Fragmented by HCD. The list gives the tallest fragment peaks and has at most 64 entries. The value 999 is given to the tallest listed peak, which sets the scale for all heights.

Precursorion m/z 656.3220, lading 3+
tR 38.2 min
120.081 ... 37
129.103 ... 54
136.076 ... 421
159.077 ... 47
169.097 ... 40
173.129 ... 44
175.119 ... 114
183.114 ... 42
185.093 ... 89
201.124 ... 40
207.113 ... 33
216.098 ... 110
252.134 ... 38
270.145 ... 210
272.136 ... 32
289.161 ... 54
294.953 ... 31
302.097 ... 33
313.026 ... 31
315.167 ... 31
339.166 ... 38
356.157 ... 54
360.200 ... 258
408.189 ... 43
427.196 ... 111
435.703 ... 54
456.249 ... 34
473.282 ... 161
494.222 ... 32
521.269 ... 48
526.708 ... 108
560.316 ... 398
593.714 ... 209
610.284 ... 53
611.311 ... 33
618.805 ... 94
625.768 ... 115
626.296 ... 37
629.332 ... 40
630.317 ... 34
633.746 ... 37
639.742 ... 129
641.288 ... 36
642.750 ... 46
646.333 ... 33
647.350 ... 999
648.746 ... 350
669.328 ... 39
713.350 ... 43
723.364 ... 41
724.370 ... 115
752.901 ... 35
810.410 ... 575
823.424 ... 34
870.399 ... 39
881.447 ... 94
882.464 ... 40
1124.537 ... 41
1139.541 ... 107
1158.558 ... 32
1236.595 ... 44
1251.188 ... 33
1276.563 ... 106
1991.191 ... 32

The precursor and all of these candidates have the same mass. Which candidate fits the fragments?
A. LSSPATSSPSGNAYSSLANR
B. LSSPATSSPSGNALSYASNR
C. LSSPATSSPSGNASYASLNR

(A)
Matched b and y ions: 13 for A, 10 for B and 11 for C.

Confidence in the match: 99%
Annotation:
- 136.076: imm. Y
- 169.097: PA internal
- 173.129: a2
- 175.119: y1
- 183.114: b2-H2O
- 185.093: SP internal
- 201.124: b2
- 270.145: b3-H2O
- 272.136: y2-NH3
- 289.161: y2
- 315.167: y6-H2O 2+
- 356.157: PSGN internal
- 360.200: y3
- 427.196: PSGNA internal
- 456.249: b5
- 473.282: y4
- 560.316: y5
- 610.284: y12-NH3 2+
- 618.805: y12 2+
- 629.332: y6-H2O
- 630.317: y6-NH3
- 647.350: y6
- 713.350: b8-H2O
- 810.410: y7
- 881.447: y8
- 1139.541: y11
- 1236.595: y12